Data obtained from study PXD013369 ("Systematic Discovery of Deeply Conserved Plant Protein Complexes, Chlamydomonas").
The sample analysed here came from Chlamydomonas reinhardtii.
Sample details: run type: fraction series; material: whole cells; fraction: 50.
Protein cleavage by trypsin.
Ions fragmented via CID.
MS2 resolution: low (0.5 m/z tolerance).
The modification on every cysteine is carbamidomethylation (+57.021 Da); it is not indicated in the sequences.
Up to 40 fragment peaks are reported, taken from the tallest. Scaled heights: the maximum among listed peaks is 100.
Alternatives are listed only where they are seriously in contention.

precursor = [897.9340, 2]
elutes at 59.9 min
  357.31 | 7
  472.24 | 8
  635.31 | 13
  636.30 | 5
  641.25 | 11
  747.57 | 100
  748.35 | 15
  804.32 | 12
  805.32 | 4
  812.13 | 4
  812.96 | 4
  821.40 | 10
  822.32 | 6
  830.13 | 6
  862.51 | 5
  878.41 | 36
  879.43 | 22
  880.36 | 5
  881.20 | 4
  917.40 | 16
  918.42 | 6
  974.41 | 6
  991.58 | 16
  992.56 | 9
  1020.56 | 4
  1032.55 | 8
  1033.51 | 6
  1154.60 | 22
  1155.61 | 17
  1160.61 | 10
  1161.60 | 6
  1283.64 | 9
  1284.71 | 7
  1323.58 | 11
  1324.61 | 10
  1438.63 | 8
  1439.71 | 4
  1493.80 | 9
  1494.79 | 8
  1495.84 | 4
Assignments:
- y(3) +PLK, 357.31
- y(4) +D, 472.24
- y(5) +Y, 635.31
- y(6) +W, 821.40
- y(7) +G, 878.41
- y(8) +L, 991.58
- y(9) +Y, 1154.60
- y(10) +E, 1283.64
- y(12) +PL, 1493.80
- y(12)++, 747.57
- y(13)++ +E, 812.13
- b(6), 641.25
- b(7) +Y, 804.32
- b(8) +L, 917.40
- b(9) +G, 974.41
- b(10) +W, 1160.61
- b(11) +Y, 1323.58
- b(12) +D, 1438.63
- y(5) iso1, 636.30
- b(7) iso1, 805.32
- y(6) iso1, 822.32
- y(7) iso1, 879.43
- b(8) iso1, 918.42
- y(8) iso1, 992.56
- y(9) iso1, 1155.61
- b(10) iso1, 1161.60
- y(10) iso1, 1284.71
- b(11) iso1, 1324.61
- b(12) iso1, 1439.71
- y(12) iso1, 1494.79
Putative IDs: {"DGEPLEYLGWYDPLK": "very strong, 99%"}
Elemental formula: C85H119N17O26; Calculated monoisotopic mass: 1793.8512 Da; Explained intensity: 87%; Protein: 30S ribosomal protein S16, chloroplastic (CHLRE_12g494450v5, A8JDN8); Taxon: Chlamydomonas reinhardtii; Residues the ladder does not order: D1-G2, P4-L5, P13-K15